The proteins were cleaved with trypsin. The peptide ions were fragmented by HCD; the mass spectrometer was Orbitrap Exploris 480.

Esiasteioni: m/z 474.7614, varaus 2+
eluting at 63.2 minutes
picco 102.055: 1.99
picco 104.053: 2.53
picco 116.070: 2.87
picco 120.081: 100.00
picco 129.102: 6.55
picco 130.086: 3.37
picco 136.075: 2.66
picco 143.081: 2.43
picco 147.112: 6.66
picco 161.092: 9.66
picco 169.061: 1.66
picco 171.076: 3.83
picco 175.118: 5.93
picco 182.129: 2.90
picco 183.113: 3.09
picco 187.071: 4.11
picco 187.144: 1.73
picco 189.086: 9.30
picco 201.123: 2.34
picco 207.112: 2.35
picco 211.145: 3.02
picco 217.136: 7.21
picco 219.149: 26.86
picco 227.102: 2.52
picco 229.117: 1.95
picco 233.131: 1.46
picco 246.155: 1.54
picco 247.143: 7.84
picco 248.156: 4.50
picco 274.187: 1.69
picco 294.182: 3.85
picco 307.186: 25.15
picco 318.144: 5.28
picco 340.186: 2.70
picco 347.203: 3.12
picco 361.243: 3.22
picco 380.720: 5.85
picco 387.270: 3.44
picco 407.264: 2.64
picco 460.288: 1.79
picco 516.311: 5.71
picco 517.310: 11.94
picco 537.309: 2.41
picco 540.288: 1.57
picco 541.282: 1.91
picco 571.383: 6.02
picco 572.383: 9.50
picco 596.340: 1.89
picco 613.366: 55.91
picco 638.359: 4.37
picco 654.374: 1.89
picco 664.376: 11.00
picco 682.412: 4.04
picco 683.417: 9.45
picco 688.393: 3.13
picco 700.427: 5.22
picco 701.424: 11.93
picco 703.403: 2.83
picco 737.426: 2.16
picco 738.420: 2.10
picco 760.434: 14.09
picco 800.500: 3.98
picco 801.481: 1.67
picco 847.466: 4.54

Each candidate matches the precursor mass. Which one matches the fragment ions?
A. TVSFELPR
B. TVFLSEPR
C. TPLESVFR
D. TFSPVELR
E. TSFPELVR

TSFPELVR, candidate E. Matching b and y ions: 3 for A, 3 for B, 2 for C, 5 for D and 10 for E.

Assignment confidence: firm, 99%
Peak annotations: 175.12 [y1] | 274.19 [y2] | 387.27 [y3] | 516.31 [y4] | 613.37 [y5] | 307.19 [y5(2+)] | 760.43 [y6] | 380.72 [y6(2+)] | 847.47 [y7] | 189.09 [b2] | 596.34 [y5-NH3] | 171.08 [b2-H2O] | 318.14 [b3-H2O] | 161.09 [a2] | 227.10 [internal-PE] | 340.19 [internal-PEL] | 102.06 [immonium E] | 120.08 [immonium F]